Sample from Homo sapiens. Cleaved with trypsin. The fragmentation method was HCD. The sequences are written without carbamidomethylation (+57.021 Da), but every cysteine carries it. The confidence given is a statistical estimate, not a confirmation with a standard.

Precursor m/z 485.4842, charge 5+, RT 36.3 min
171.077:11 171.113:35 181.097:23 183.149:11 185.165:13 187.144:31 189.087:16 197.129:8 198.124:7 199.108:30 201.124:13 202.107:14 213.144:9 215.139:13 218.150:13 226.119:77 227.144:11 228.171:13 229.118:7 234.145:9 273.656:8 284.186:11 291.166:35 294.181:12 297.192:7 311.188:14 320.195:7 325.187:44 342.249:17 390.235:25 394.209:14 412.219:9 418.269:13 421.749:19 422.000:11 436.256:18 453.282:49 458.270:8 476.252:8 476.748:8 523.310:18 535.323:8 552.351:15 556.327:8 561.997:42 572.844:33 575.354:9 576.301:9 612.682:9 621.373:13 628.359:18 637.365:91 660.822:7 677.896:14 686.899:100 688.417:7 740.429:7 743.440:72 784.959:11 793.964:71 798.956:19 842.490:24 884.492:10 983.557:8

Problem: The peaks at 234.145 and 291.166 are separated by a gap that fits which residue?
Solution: The gap is 57.021, which matches glycine (G), residue mass 57.021.

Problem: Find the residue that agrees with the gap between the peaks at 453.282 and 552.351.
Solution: Peak-to-peak difference 99.069; matches valine (V), residue mass 99.068.

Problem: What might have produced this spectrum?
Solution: KVPQVSTPTLVEVSRNLGKVGSK [very high, 99%]

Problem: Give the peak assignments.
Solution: y2 234.145, y3 291.166, y4 390.235, y6 575.354, y10^2 523.310, y11^2 572.844, y12^2 637.365, y13^2 686.899, y13^3 458.270, y14^2 743.440, y15^2 793.964, y16^2 842.490, y16^3 561.997, b2 228.171, b4 453.282, b4^2 227.144, b5 552.351, b6^2 320.195, b7 740.429, y12-H2O^2 628.359, y13-H2O^2 677.896, y15-H2O^2 784.959, b4-NH3 436.256, b5-NH3 535.323, b6-H2O 621.373, b6-H2O^2 311.188, int(ST-H2O) 171.077, int(LG) 171.113, int(TP-H2O) 181.097, int(TL-CO) 187.144, int(ST) 189.087, int(VP) 197.129, int(PQ-CO) 198.124, int(TP) 199.108, int(VE-CO) 201.124, int(TL) 215.139, int(PQ) 226.119, int(VE) 229.118, int(VPQ) 325.187, int(PQVS) 412.219